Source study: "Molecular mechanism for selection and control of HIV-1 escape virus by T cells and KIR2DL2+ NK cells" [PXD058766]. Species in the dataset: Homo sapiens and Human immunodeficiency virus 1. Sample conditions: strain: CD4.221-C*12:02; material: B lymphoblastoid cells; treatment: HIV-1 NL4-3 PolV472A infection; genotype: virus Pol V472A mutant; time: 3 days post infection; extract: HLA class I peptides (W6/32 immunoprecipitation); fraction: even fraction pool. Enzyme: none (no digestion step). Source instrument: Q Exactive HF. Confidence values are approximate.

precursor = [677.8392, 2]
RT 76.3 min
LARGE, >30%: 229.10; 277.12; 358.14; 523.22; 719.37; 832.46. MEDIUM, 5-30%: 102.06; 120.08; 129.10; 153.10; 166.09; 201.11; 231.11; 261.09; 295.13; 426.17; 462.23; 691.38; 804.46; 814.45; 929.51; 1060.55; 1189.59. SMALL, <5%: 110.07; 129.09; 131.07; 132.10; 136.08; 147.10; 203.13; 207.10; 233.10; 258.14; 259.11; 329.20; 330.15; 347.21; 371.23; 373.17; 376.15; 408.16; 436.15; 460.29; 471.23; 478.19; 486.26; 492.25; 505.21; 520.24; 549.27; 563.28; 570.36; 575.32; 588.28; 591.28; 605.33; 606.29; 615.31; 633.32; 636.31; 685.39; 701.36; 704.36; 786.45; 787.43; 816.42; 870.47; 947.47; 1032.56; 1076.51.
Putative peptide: KAFDSGIIPMEF
Est. probability: 99%
Theoretical neutral mass: 1353.6639 Da; Bond coverage: 9 of 11; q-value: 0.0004; Species: Homo sapiens; Observed mass: 1353.664 Da
Annotated peaks:
102.06: immonium E
120.08: immonium F
166.09: y1
201.11: int(PM-CO)
229.10: int(PM)
233.10: int(ME-CO)
258.14: int(SGI)
261.09: int(ME)
277.12: y2-H2O
295.13: y2
329.20: b3-H2O
347.21: b3
358.14: int(PME)
371.23: int(SGII)
373.17: int(DSGI)
408.16: y3-H2O
426.17: y3
462.23: b4
471.23: int(IPME)
505.21: y4-H2O
523.22: y4
549.27: b5
588.28: b6-H2O
606.29: b6
636.31: y5
691.38: a7
701.36: b7-H2O
719.37: b7
804.46: a8
814.45: b8-H2O
832.46: b8
929.51: b9
1032.56: a10
1060.55: b10
1189.59: b11